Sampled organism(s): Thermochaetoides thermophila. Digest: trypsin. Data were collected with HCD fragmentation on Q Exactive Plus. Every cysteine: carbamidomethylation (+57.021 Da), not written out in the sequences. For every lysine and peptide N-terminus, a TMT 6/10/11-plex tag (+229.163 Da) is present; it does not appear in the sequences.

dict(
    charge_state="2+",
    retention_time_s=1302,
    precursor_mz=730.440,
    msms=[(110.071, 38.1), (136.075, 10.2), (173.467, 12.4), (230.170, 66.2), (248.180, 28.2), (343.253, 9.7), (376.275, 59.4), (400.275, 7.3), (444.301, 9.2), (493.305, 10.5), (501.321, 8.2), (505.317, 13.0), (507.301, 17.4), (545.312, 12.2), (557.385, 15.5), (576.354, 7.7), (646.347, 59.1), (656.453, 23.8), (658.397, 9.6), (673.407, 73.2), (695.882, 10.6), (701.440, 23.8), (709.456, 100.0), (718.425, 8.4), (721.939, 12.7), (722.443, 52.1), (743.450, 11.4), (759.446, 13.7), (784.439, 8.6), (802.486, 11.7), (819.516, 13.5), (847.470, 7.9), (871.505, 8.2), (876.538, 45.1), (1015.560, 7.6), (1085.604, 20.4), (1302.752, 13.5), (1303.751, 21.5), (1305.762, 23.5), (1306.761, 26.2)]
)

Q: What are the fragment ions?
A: {"376.275": "y1 +K", "505.317": "y2 +E", "701.440": "y4 +PV", "802.486": "y5 +T", "545.312": "b3 +DSI", "658.397": "b4 +L", "759.446": "b5 +T", "230.170": "intact tag"}

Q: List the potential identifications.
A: DSILTPVEK
Confidence: secure, 99%
Competing matches: none in contention
Probably co-isolated: TILVYGHYDVQPAEK/3 at m/z 731.08, with b2 444.301, b3 557.385, y3 576.354, b4 656.453, y4 673.407, b5 819.516, b6 876.538, y7 1015.560